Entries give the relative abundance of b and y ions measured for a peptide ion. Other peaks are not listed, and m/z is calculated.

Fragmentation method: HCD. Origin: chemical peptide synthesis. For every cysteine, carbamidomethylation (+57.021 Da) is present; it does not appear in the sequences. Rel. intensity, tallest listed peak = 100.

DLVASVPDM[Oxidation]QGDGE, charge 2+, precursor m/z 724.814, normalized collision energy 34
(148.0604) 85 "y1"
(205.0819) 18 "y2"
(229.1183) 100 "b2"
(328.1867) 51 "b3"
(399.2238) 17 "b4"
(486.2558) 11 "b5"
(505.1889) 9 "y5"
(652.2243) 7 "y6"
(864.3040) 63 "y8"

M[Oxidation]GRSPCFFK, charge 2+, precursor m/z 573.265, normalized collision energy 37
(147.1128) 100 "y1"
(205.0641) 2 "b2"
(273.1287) 6 "b5(2+)"
(294.1812) 59 "y2"
(353.1440) 27 "b6(2+)"
(361.1653) 6 "b3"
(426.6782) 4 "b7(2+)"
(441.2496) 13 "y3"
(448.1973) 8 "b4"
(471.2367) 2 "y7(2+)"
(499.7475) 9 "y8(2+)"
(601.2803) 4 "y4"
(698.3331) 11 "y5"
(705.2807) 58 "b6"
(785.3651) 11 "y6"
(852.3491) 42 "b7"
(998.4877) 2 "y8"
(999.4175) 8 "b8"

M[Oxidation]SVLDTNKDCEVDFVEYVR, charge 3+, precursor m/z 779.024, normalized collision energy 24
(175.1190) 19 "y1"
(235.0747) 47 "b2"
(334.1431) 67 "b3"
(437.2507) 21 "y3"
(453.2235) 15 "b8(2+)"
(566.2933) 40 "y4"
(655.2736) 28 "b11(2+)"
(665.3617) 22 "y5"
(762.3212) 21 "b13(2+)"
(812.4301) 31 "y6"
(887.4092) 25 "y14(2+)"
(927.4570) 65 "y7"
(944.9227) 57 "y15(2+)"
(1001.4648) 100 "y16(2+)"
(1026.5255) 33 "y8"
(1050.9989) 33 "y17(2+)"

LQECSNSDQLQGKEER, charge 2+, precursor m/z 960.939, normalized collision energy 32
(175.1190) 40 "y1"
(242.1499) 94 "b2"
(304.1616) 55 "y2"
(371.1925) 37 "b3"
(433.2041) 57 "y3"
(531.2231) 13 "b4"
(561.2991) 18 "y4"
(618.3206) 100 "y5"
(695.8315) 9 "y12(2+)"
(746.3792) 54 "y6"
(775.8468) 36 "y13(2+)"
(840.3681) 62 "y14(2+)"
(859.4632) 40 "y7"
(904.3974) 21 "y15(2+)"
(934.3571) 12 "b8"
(987.5218) 63 "y8"
(1102.5487) 34 "y9"
(1189.5808) 43 "y10"
(1303.6237) 30 "y11"
(1390.6558) 38 "y12"
(1550.6864) 30 "y13"
(1679.7290) 44 "y14"

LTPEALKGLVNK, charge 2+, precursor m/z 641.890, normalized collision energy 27
(147.1128) 2 "y1"
(215.1390) 6 "b2"
(261.1557) 2 "y2"
(360.2242) 1 "y3"
(421.7766) 1 "y8(2+)"
(486.2979) 1 "y9(2+)"
(512.2715) 1 "b5"
(530.3297) 3 "y5"
(534.8242) 100 "y10(2+)"
(585.3481) 7 "y11(2+)"
(625.3555) 1 "b6"
(658.4246) 2 "y6"
(753.4505) 1 "b7"
(771.5087) 2 "y7"
(842.5458) 3 "y8"
(923.5560) 1 "b9"
(971.5884) 1 "y9"
(1022.6245) 1 "b10"
(1068.6411) 15 "y10"
(1136.6674) 1 "b11"

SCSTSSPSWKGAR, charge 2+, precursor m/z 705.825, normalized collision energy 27
(248.0699) 47 "b2"
(303.1775) 27 "y3"
(335.1020) 17 "b3"
(431.2725) 11 "y4"
(538.7778) 12 "y10(2+)"
(582.2938) 34 "y11(2+)"
(662.3091) 12 "y12(2+)"
(801.4366) 100 "y7"
(888.4686) 50 "y8"
(975.5007) 35 "y9"
(1076.5483) 27 "y10"
(1163.5803) 60 "y11"

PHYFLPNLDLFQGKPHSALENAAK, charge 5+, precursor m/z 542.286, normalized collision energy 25
(147.1128) 4 "y1"
(218.1499) 1 "y2"
(235.1190) 23 "b2"
(273.1290) 4 "b4(2+)"
(289.1870) 1 "y3"
(323.1819) 1 "y6(2+)"
(329.6710) 6 "b5(2+)"
(378.1974) 9 "b6(2+)"
(389.2156) 1 "y11(3+)"
(398.1823) 12 "b3"
(402.2165) 2 "y8(2+)"
(403.2299) 3 "y4"
(435.2189) 6 "b7(2+)"
(450.9090) 2 "y13(3+)"
(470.7460) 1 "y9(2+)"
(491.7609) 2 "b8(2+)"
(499.9318) 11 "y14(3+)"
(519.2723) 12 "y10(2+)"
(532.2725) 4 "y5"
(537.6265) 12 "y15(3+)"
(545.2507) 81 "b4"
(549.2744) 1 "b9(2+)"
(575.9688) 40 "y16(3+)"
(583.3198) 2 "y11(2+)"
(605.8164) 1 "b10(2+)"
(611.8306) 19 "y12(2+)"
(613.6635) 35 "y17(3+)"
(635.6650) 1 "b16(3+)"
(645.3566) 6 "y6"
(651.6778) 34 "y18(3+)"
(658.3348) 66 "b5"
(675.8599) 14 "y13(2+)"
(679.3506) 11 "b11(2+)"
(684.0287) 100 "y19(3+)"
(716.3937) 3 "y7"
(721.7234) 1 "y20(3+)"
(749.3940) 15 "y14(2+)"
(755.3875) 1 "b6"
(803.4258) 3 "y8"
(805.9361) 6 "y15(2+)"
(854.4360) 1 "b23(3+)"
(863.4496) 8 "y16(2+)"
(869.4304) 9 "b7"
(919.9916) 3 "y17(2+)"
(940.4847) 1 "y9"
(952.9940) 1 "b16(2+)"
(977.0131) 2 "y18(2+)"
(982.5145) 1 "b8"
(1037.5375) 3 "y10"

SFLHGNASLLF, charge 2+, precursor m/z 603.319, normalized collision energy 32
(166.0863) 100 "y1"
(235.1077) 4 "b2"
(279.1703) 42 "y2"
(407.6957) 5 "b8(2+)"
(485.2507) 18 "b4"
(486.2691) 4 "y9(2+)"
(542.2722) 6 "b5"
(656.3151) 9 "b6"
(727.3522) 37 "b7"
(814.3842) 52 "b8"
(927.4683) 73 "b9"
(1040.5524) 26 "b10"

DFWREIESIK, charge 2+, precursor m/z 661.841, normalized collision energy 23
(147.1128) 47 "y1"
(260.1969) 11 "y2"
(347.2289) 34 "y3"
(476.2715) 6 "y4"
(530.7929) 7 "y8(2+)"
(532.2458) 10 "b8(2+)"
(589.3555) 4 "y5"
(604.3271) 100 "y9(2+)"
(734.3256) 4 "b5"
(847.4097) 5 "b6"
(976.4523) 24 "b7"
(1063.4844) 18 "b8"
(1176.5684) 25 "b9"